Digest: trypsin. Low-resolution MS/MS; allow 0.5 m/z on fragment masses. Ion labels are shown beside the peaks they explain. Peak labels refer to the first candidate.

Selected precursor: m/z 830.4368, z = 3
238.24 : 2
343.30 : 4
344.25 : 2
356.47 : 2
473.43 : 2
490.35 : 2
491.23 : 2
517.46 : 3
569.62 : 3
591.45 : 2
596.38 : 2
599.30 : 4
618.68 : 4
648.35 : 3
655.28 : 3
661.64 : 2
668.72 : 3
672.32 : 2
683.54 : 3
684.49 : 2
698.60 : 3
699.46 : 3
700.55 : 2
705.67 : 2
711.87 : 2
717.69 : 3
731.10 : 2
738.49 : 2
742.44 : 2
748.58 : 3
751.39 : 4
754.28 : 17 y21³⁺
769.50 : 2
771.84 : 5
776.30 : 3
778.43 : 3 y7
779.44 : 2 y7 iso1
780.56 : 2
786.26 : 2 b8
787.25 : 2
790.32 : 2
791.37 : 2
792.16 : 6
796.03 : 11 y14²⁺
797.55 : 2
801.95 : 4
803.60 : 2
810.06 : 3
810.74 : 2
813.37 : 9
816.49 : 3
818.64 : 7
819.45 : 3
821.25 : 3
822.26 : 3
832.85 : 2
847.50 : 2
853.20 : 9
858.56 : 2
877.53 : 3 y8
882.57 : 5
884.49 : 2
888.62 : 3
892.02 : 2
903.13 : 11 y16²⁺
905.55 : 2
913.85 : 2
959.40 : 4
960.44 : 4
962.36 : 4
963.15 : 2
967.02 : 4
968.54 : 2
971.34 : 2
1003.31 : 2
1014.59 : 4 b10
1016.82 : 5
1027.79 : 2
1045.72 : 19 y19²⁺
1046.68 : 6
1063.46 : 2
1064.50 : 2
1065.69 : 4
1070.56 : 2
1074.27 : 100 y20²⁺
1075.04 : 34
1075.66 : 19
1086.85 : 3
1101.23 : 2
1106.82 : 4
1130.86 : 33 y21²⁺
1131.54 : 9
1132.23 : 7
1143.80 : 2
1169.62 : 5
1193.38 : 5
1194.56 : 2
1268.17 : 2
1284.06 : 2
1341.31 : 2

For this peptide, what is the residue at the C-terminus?
Lysine (K).

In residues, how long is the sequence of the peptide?
The peptide has 23 residues.

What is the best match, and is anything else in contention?
NDIGGDLTIDQLKNDVNIAYIGK
Assignment confidence: 99%

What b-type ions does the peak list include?
b8 and b10.

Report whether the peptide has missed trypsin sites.
Count: 1. Location: after K13.

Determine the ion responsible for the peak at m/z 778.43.
m/z 778.43 is y7: the last 7 residues (NIAYIGK), charge 1+.

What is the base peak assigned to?
The peak at m/z 1074.27 comes from y20²⁺, that is, the last 20 residues (GGDLTIDQLKNDVNIAYIGK), charge 2+.